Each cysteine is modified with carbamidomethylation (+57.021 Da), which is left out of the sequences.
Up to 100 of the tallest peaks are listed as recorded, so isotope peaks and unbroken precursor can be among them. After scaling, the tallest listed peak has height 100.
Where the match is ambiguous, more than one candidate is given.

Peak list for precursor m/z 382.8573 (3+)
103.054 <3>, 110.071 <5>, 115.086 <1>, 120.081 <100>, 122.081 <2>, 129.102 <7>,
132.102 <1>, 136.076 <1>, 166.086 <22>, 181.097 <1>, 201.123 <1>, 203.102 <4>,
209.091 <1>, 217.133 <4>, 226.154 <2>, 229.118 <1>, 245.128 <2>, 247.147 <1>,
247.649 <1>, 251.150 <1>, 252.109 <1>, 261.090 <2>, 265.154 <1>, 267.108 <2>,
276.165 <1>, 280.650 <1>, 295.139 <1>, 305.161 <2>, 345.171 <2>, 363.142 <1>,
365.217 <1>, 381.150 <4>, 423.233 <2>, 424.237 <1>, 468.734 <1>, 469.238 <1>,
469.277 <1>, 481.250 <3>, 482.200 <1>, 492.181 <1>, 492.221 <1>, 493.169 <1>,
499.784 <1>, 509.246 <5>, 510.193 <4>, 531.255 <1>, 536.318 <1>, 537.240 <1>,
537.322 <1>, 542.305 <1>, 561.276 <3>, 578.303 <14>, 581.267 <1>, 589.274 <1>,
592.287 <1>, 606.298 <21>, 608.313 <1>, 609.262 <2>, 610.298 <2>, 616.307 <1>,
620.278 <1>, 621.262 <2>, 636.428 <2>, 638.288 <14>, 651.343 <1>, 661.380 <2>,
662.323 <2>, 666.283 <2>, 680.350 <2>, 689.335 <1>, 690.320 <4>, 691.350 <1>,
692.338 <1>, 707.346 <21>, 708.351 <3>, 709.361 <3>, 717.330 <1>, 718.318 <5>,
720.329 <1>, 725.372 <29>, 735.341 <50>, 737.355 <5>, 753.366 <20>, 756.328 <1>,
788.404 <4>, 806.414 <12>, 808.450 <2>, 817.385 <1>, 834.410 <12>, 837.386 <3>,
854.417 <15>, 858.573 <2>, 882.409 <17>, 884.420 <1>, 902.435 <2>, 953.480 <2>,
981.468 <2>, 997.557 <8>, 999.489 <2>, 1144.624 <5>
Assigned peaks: [(166.086, "y1 +F"), (265.154, "y2 +V"), (531.255, "y4 +HE"), (902.435, "y7 +KEN"), (999.489, "y8 +P"), (245.128, "b2 +FP"), (616.307, "b5 +KEN"), (753.366, "b6 +H"), (882.409, "b7 +E"), (981.468, "b8 +V"), (756.328, "y6-H2O"), (884.420, "y7-H2O"), (217.133, "a2"), (725.372, "a6"), (854.417, "a7"), (953.480, "a8"), (363.142, "int ENH-H2O"), (381.150, "int ENH"), (469.238, "int PKEN"), (509.246, "int KENH"), (510.193, "int ENHE"), (606.298, "int PKENH"), (735.341, "int PKENHE"), (110.071, "Imm-H"), (120.081, "Imm-F")]
Match: FPKENHEVF (99%)
Molecular formula: C54H75N13O15
Monoisotopic mass: 1145.5506 Da
Error: -0.4 ppm
Neutral mass: 1145.550 Da
Order not shown by the fragments: K3-N5

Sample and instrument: Conditions of this sample: organism: Homo sapiens infected with Mycobacterium bovis BCG; strain: THP-1; material: macrophage-like cells (PMA-differentiated); treatment: infection with BCG-GFP; extract: HLA class I-bound peptides (W6/32 immunoprecipitation); fraction: pooled odd HPLC fractions. Protease digestion: not performed. Spectra from Orbitrap Fusion Lumos.